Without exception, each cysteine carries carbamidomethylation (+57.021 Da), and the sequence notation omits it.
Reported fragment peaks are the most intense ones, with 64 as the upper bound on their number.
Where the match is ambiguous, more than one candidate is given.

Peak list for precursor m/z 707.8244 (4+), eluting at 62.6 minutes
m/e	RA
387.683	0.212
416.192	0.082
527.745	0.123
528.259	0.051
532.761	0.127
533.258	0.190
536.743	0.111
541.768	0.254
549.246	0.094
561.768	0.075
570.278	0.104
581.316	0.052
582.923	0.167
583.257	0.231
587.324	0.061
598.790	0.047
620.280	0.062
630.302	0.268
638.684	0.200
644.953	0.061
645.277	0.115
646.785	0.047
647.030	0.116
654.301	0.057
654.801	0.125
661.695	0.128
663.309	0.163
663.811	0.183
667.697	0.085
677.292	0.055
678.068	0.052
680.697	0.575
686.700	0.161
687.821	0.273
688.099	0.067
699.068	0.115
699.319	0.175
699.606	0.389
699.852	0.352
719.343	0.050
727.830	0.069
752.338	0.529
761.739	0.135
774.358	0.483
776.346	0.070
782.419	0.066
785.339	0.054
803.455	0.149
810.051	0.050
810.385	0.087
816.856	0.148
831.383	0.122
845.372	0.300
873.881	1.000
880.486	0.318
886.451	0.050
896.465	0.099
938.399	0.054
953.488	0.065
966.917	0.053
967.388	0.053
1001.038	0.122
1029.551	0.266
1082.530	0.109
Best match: ILHVN(deam)GFNGEGGEEDPQAARSNSDGEK
Probability correct: 0.75
Close rivals: ILHVNGFN(deam)GEGGEEDPQAARSNSDGEK, probability 0.05; something unlisted, probability 0.20
The peaks do not settle the modification site.
From protein: Guanine nucleotide-binding protein G(s) subunit alpha isoforms XLas (Gnas, Q6R0H7)
Position in protein: 801-827
Taxon: Mus musculus
Measured neutral mass: 2827.268 Da
Fragment assignments under the best match: 873.881 [y17²⁺] | 752.338 [y14²⁺] | 845.372 [y16²⁺] | 687.821 [y13²⁺] | 630.302 [y12²⁺] | 541.768 [b10²⁺] | 583.257 [y17³⁺+i] | 533.258 [b10-NH3²⁺] | 663.811 [b13²⁺+i] | 582.923 [y17³⁺] | 663.309 [b13²⁺] | 816.856 [y15²⁺] | 532.761 [b10-H2O²⁺] | 654.801 [b13-NH3²⁺] | 1082.530 [b10] | 570.278 [b11²⁺] | 896.465 [b8] | 561.768 [b11-NH3²⁺] | 776.346 [b15-H2O²⁺] | 727.830 [b14²⁺] | 782.419 [b7] | 953.488 [b9] | 654.301 [b13-H2O²⁺] | 785.339 [b15²⁺] | 938.399 [y18²⁺] | 966.917 [y19²⁺] | 598.790 [b12²⁺]

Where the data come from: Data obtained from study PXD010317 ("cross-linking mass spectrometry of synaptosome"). The sample under study is from Mus musculus. Digestion: trypsin. Fragment spectra were generated by CID and measured on LTQ Orbitrap Elite.